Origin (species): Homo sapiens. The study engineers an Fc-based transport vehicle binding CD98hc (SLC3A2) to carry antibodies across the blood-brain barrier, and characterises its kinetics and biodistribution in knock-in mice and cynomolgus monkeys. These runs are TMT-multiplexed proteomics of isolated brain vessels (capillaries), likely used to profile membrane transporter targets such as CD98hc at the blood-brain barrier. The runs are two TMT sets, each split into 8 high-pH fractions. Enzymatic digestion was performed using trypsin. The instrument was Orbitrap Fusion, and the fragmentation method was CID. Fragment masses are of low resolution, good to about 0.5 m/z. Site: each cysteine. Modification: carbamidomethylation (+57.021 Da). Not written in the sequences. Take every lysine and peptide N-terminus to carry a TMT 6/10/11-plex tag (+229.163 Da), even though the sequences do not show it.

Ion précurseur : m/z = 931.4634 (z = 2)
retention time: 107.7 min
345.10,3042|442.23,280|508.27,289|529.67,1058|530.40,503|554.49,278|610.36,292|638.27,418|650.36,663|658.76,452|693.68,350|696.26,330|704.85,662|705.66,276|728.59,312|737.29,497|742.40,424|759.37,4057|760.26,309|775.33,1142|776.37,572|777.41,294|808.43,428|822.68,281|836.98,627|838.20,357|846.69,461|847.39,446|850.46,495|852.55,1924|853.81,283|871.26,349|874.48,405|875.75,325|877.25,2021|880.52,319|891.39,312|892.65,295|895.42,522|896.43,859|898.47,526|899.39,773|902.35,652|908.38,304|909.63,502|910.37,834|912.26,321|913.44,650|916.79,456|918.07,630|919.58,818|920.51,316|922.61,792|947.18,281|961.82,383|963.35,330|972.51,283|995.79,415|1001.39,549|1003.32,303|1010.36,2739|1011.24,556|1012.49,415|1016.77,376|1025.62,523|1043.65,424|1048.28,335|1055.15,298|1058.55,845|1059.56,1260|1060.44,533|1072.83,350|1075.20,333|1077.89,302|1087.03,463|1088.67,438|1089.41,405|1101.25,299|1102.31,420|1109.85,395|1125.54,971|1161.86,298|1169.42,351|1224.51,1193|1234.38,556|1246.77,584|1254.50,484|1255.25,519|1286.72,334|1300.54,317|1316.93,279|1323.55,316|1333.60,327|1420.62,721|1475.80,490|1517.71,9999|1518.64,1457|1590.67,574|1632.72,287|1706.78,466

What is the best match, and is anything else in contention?
DPPVVDCTCFGLPR
Confidence: secure, 99%
Alternative assignments: none in contention

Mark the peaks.
345.10 is b1, 610.36 is a4, 638.27 is b4, 759.37 is y13^2+, 850.46 is y7, 852.55 is b6, 1010.36 is y8, 1011.24 is y8 isotope, 1012.49 is b7, 1125.54 is y9, 1224.51 is y10, 1323.55 is y11, 1517.71 is y13, 1518.64 is y13 isotope, 1590.67 is b12

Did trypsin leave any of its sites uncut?
No.